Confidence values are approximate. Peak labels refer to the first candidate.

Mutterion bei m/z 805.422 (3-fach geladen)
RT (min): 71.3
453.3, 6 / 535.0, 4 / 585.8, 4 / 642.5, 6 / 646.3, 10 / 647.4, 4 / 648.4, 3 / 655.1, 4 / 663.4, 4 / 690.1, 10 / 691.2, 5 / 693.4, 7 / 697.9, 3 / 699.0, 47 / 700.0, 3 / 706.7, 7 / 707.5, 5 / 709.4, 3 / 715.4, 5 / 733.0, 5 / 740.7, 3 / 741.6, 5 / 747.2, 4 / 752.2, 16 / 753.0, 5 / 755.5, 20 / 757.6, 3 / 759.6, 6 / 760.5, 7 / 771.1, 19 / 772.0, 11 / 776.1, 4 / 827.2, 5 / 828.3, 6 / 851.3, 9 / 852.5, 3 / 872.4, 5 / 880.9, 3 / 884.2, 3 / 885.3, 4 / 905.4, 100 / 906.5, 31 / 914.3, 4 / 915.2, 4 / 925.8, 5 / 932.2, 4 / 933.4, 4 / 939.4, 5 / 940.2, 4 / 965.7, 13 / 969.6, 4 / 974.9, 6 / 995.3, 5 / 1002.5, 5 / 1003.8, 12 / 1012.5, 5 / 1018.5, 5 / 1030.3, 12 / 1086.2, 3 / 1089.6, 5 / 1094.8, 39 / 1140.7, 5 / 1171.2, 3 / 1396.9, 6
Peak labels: 693.4 [y6]; 905.4 [y8 +PD]; 1018.5 [y9 +I]; 1089.6 [y10 +A]; 851.3 [y15^2]; 915.2 [y16^2 +Q]; 965.7 [y17^2 +T]; 1030.3 [y18^2 +E]; 1094.8 [y19^2 +E]; 1140.7 [b10]; 1396.9 [b12 +K[+57.0215]A]; 699.0 [b12^2]; 755.5 [b13^2 +I]; 690.1 [b12-H2O^2]; 906.5 [y8+i]
Proposed peptide: LLEETQAELLK[+57.0215]AIPDLDC[+57.0215]ASK
P(correct): 0.85
Chemical formula: C104H176N26O37S | Calculated monoisotopic mass: 2413.2410 Da | Share of listed intensity explained: 54% | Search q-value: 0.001 | Order not shown by the fragments: A7-L10, P14-D15, L16-K21

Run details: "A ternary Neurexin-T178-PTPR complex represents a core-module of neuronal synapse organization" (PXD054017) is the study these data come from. Species listed for the study: Mus musculus and Rattus norvegicus. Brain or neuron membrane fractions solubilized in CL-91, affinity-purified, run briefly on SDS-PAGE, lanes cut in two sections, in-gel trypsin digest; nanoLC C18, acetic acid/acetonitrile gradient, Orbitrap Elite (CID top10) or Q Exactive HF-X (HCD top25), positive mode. Conditions of this sample: material: brain membrane fraction; treatment: affinity purification with anti-RTN4R; method: Orbitrap Elite, CID top10. Protease used: trypsin. MS2 resolution: low (0.5 m/z tolerance).